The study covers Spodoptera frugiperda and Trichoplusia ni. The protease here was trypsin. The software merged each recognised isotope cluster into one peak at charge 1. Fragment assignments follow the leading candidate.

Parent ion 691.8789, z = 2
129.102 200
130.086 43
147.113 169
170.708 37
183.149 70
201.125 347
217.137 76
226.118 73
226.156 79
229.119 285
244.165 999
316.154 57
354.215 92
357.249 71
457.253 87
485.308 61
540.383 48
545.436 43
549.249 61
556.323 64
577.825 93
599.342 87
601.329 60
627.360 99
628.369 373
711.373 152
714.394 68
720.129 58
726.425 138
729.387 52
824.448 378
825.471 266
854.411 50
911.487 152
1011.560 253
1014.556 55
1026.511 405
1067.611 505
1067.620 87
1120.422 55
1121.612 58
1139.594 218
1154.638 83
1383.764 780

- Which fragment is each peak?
  147.113: y1 +K, 244.165: y2 +P, 357.249: y3 +I, 1067.611: y9, 1154.638: y10 +S, 577.825: y10++, 229.119: b2 +DL, 316.154: b3 +S, 911.487: b8, 1026.511: b9 +D, 1139.594: b10 +I, 129.102: y1-H2O, 130.086: y1-NH3, 226.156: y2-H2O, 825.471: y7-NH3, 201.125: a2, 226.118: internal PQ, 354.215: internal PQK

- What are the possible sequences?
  DLSPQKIEDIPK [firm]

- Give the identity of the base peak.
  The annotation at m/z 244.165 is y2, which stands for the last 2 residues (PK), charge 1+.